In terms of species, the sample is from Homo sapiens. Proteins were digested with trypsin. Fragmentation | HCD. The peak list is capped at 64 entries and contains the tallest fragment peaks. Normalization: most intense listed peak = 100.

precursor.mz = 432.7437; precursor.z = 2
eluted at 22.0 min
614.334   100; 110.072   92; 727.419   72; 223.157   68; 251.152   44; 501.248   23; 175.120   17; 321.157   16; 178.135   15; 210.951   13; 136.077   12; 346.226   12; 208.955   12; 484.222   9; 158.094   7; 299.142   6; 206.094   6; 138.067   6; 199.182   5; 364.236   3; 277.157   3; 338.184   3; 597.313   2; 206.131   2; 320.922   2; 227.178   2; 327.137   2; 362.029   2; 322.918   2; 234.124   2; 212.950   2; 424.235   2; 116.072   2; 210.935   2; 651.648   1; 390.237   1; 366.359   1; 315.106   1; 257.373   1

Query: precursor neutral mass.
863.473 Da [(m/z − 1.00728) × 2].

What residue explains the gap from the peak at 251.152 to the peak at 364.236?
The match is leucine or isoleucine (L/I): gap 113.084, residue mass 113.084.

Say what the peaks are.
[(175.120, "y1 +R"), (338.184, "y2 +Y"), (501.248, "y3 +Y"), (614.334, "y4 +I"), (727.419, "y5 +L"), (251.152, "b2 +HL"), (364.236, "b3 +I"), (158.094, "y1-NH3"), (321.157, "y2-NH3"), (484.222, "y3-NH3"), (597.313, "y4-NH3"), (346.226, "b3-H2O"), (223.157, "a2"), (199.182, "int. LI-CO"), (227.178, "int. LI"), (277.157, "int. IY"), (299.142, "int. YY-CO"), (327.137, "int. YY"), (110.072, "imm. H"), (136.077, "imm. Y")]

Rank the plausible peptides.
HLIYYR (prob. 0.99)